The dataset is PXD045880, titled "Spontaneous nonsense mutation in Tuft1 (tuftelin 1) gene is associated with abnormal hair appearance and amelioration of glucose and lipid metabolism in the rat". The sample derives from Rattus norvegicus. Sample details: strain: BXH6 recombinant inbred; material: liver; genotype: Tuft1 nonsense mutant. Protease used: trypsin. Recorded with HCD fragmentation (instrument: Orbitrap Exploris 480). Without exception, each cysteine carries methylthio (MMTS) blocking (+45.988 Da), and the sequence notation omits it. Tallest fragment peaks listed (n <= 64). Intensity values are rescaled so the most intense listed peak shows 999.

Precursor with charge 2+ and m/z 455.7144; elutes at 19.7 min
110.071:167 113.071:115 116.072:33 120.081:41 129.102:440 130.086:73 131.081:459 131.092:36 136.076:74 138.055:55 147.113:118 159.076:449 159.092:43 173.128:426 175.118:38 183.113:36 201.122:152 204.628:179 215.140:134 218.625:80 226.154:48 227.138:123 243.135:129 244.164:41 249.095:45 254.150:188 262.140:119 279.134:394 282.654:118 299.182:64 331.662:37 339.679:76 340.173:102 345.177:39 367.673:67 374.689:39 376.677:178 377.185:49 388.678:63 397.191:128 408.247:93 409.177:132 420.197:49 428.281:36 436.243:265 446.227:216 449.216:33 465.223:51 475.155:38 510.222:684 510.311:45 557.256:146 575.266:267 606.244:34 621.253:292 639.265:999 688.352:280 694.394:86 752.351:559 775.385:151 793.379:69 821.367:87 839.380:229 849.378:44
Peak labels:
| m/z | ion |
|---|---|
| 147.113 | y_1 |
| 262.140 | y_2 |
| 409.177 | y_3 |
| 510.222 | y_4 |
| 639.265 | y_5 |
| 752.351 | y_6 |
| 376.677 | y_6²⁺ |
| 839.380 | y_7 |
| 420.197 | y_7²⁺ |
| 159.076 | b_2 |
| 129.102 | y_1-H2O |
| 130.086 | y_1-NH3 |
| 345.177 | y_3-CH4SO |
| 446.227 | y_4-CH4SO |
| 575.266 | y_5-CH4SO |
| 621.253 | y_5-H2O |
| 688.352 | y_6-CH4SO |
| 367.673 | y_6-H2O²⁺ |
| 775.385 | y_7-CH4SO |
| 821.367 | y_7-H2O |
| 254.150 | b_3-H2O |
| 131.081 | a_2 |
| 244.164 | a_3 |
| 173.128 | int. SL-CO |
| 183.113 | int. SL-H2O |
| 201.122 | int. SL |
| 215.140 | int. LE-CO |
| 243.135 | int. LE |
Top hit: ASLETM[Oxidation]DK, 99%
Modifications: oxidation on M6; Molecular formula: C36H63N9O16S; Calculated mass: 909.4113 Da; Intensity explained: 69%; Cleavages seen: 7 of 7; Source protein: Fatty-acid amide hydrolase 1 (Faah, P97612); Location: 50-57; Species: Rattus norvegicus; Neutral mass: 909.414 Da